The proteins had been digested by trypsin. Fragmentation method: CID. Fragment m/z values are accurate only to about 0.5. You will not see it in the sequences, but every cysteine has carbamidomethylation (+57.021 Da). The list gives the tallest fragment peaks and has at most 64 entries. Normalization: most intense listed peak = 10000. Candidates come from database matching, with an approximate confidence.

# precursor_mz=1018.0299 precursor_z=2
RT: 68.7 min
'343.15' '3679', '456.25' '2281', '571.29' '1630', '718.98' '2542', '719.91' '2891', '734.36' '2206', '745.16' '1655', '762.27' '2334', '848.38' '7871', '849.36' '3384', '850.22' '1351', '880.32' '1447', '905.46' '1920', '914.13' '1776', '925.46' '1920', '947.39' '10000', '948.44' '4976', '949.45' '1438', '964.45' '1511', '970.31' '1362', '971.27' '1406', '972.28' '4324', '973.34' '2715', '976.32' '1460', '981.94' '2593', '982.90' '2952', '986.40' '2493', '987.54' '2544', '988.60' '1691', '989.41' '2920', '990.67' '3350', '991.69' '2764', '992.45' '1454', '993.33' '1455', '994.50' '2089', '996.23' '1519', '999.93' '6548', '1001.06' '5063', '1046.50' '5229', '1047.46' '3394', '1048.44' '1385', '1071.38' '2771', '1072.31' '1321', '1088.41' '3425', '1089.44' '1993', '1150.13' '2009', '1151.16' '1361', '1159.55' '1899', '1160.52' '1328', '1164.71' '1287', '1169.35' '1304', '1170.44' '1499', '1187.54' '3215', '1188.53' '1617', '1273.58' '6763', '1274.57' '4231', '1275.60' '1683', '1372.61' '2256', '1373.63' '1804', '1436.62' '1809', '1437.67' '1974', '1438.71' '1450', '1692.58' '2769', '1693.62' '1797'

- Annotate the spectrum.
  y3 343.15; y4 456.25; y5 571.29; y6 734.36; b7-NH3 745.16; b7 762.27; y7 848.38; y7 isotope 849.36; y8 947.39; y8 isotope 948.44; b9 989.41; y9 1046.50; y9 isotope 1047.46; b10-NH3 1071.38; b10-NH3 isotope 1072.31; b10 1088.41; b10 isotope 1089.44; y10 1159.55; y10 isotope 1160.52; b11-NH3 1170.44; b11 1187.54; b11 isotope 1188.53; y11 1273.58; y11 isotope 1274.57; y12 1372.61; y12 isotope 1373.63; a13 1436.62

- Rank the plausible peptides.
  GFDQSQVNLVVNYDLPVK [99%]

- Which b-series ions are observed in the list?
  b7, b9, b10 and b11.

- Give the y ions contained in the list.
  y3, y4, y5, y6, y7, y8, y9, y10, y11 and y12.

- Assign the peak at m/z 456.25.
  m/z: 456.25 | Ion: y4 | Description: the last 4 residues (LPVK), charge 1+